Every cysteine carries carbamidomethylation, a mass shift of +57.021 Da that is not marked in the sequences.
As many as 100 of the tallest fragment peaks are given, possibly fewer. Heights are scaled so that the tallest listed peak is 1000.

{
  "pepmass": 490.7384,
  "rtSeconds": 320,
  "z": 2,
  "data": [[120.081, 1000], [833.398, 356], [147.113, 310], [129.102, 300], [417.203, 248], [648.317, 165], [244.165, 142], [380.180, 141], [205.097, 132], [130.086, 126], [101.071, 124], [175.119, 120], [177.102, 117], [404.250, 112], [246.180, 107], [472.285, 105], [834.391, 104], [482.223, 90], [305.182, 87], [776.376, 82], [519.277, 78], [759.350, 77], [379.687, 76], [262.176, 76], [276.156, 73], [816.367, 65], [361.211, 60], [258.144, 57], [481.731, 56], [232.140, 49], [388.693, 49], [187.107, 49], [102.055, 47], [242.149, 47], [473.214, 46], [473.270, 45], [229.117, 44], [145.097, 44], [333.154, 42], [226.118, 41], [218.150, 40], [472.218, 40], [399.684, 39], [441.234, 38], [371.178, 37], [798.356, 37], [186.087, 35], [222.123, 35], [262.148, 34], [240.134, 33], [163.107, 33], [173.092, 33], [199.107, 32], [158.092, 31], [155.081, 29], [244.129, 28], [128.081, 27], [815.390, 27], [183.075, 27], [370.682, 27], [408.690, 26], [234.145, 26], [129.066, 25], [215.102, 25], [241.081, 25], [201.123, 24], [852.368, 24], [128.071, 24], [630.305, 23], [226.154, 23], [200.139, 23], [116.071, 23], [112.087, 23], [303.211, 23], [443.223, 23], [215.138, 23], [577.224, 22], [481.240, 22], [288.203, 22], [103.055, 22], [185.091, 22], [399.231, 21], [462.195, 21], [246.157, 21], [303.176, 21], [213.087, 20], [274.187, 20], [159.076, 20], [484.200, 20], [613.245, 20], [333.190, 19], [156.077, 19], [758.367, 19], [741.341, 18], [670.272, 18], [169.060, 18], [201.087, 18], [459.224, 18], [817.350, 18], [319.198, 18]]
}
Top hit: FGQEDKEK
How sure: secure
Modifications: none
Chemical formula: C42H65N11O16
Error: +1.2 ppm
Bonds covered: 7 of 7
Species: Marchantia polymorpha
Observed mass: 979.462 Da
Order not fixed by the main ion series: none
Assigned peaks: y1 (147.113); y2 (276.156); y3 (404.250); y4 (519.277); y5 (648.317); y6 (776.376); y6++ (388.693); y7 (833.398); y7++ (417.203); b2 (205.097); b3 (333.154); b4 (462.195); b5 (577.224); y1-H2O (129.102); y1-NH3 (130.086); y2-H2O (258.144); y5-H2O (630.305); y6-H2O (758.367); y6-NH3 (759.350); y6-H2O++ (379.687); y6-NH3++ (380.180); y7-H2O (815.390); y7-NH3++ (408.690); a2 (177.102); parent-H2O++ (481.731); parent-NH3++ (482.223); internal GQ-CO (158.092); internal GQ (186.087); internal DK (244.129); immonium Q (101.071); immonium E (102.055); immonium F (120.081)

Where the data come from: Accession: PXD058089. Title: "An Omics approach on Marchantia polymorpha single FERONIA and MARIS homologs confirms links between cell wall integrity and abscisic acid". The material is from Marchantia polymorpha. Conditions of this sample: run type: fraction series; material: thallus with rhizoids; pooled conditions: Tak-1, Tak-2, Mpfer-1, Mpmri-1; extract: strong cation exchange fractionation; fraction: SCX fraction 5. Digest: trypsin. Precursors were fragmented using HCD; instrument: Q Exactive Plus.